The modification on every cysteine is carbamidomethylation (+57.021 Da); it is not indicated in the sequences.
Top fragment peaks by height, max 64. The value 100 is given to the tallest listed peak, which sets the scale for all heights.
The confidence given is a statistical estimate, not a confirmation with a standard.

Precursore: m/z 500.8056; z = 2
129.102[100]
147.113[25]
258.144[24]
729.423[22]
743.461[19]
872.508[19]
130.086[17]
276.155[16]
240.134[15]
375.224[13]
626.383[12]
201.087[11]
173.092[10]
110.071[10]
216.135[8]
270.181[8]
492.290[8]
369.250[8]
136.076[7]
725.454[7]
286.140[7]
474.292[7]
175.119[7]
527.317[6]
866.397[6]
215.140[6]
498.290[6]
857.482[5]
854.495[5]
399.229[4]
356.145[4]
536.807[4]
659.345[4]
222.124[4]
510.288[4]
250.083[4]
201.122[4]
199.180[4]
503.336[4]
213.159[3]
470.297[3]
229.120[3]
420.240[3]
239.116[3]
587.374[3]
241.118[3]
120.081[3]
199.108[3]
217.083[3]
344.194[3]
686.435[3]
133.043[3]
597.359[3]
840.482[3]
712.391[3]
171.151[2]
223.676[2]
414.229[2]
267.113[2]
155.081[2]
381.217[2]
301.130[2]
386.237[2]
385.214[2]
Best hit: KEGVIVVEK
Probability: 0.99
Molecular formula: C45H81N11O14
Calculated monoisotopic mass: 999.5964 Da
Intensity explained: 66%
Bonds covered: 7 of 8
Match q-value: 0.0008
Neutral mass: 999.597 Da
Order taken from the database: G3-V4
Assigned peaks: 147.113 y1 +K, 276.155 y2 +E, 375.224 y3 +V, 474.292 y4 +V, 587.374 y5 +I, 743.461 y7 +GV, 872.508 y8 +E, 258.144 b2 +KE, 414.229 b4 +GV, 527.317 b5 +I, 626.383 b6 +V, 725.454 b7 +V, 854.495 b8 +E, 129.102 y1-H2O, 130.086 y1-NH3, 240.134 b2-H2O, 241.118 b2-NH3, 199.108 b4-NH3++, 510.288 b5-NH3, 386.237 a4, 492.290 p-NH3++, 201.122 internal-VE-CO, 213.159 internal-VI, 229.120 internal-VE, 270.181 internal-GVI, 286.140 internal-EGV, 369.250 internal-GVIV

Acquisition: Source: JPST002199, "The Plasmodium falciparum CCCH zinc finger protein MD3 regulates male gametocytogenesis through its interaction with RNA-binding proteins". Sample details: organism: Plasmodium falciparum. The sample was digested using trypsin. Precursor fragmentation: HCD.